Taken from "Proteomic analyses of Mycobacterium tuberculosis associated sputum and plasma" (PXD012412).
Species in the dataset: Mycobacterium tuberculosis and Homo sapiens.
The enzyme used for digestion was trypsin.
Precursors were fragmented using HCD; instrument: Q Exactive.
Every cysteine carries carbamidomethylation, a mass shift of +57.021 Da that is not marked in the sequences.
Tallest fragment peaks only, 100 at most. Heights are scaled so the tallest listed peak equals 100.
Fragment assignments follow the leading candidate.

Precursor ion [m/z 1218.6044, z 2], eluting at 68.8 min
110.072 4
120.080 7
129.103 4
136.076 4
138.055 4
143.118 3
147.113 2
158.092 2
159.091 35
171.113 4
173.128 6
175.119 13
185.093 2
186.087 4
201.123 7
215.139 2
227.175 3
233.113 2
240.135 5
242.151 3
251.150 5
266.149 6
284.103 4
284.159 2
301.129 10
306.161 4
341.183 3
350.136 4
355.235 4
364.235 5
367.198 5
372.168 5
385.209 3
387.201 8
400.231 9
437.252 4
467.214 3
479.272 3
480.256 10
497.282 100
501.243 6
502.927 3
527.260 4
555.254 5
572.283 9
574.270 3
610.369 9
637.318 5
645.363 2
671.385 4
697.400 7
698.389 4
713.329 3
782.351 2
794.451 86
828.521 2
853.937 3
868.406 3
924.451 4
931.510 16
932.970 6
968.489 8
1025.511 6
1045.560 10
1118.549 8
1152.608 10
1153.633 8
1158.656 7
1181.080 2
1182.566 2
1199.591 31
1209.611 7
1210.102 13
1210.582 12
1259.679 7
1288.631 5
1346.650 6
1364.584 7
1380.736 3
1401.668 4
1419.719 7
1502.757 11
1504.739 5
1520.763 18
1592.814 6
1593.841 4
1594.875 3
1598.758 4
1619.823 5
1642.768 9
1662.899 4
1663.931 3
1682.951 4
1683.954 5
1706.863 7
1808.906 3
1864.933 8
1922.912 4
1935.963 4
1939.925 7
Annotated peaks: y1 +R = 175.119, y3 +PQ = 400.231, y4 +P = 497.282, y5 +L = 610.369, y6 +S = 697.400, y7 +P = 794.451, y8 +H = 931.510, y9 +N = 1045.560, y11 +TL = 1259.679, y12 +C = 1419.719, y13 +T = 1520.763, y14 +V = 1619.823, y15 +S = 1706.863, y15²⁺ = 853.937, y17 +GT = 1864.933, y17²⁺ = 932.970, y18 +A = 1935.963, y18²⁺ = 968.489, y19²⁺ +N = 1025.511, y20²⁺ +W = 1118.549, b2 +SL = 201.123, b3 +W = 387.201, b4 +N = 501.243, b5 +A = 572.283, b15 = 1642.768, b18 +PSL = 1939.925, y1-NH3 = 158.092, y4-H2O = 479.272, y4-NH3 = 480.256, y13-H2O = 1502.757, y17-NH3²⁺ = 924.451, b5-NH3 = 555.254, b7-NH3 = 713.329, b18-NH3 = 1922.912, a2 = 173.128, precursor-H2O²⁺ = 1209.611, precursor-NH3²⁺ = 1210.102, PS internal = 185.093, NA internal = 186.087, TL internal = 215.139, WN internal = 301.129, WNA internal = 372.168, imm. H = 110.072, imm. W = 159.091
Proposed sequence: SLWNAGTSVTCTLNHPSLPPQR
Probability correct: 99%
Lower-ranked matches: n/a
Modified residues: only the fixed ones
Calculated mass: 2435.2016 Da
Precursor error: -3.0 ppm
Intensity explained: 66%
Bond coverage: 17 of 21
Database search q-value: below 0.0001
Precursor neutral mass: 2435.194 Da
Stretches of unproven order: S1-L2, G6-T7, T12-L13, P20-Q21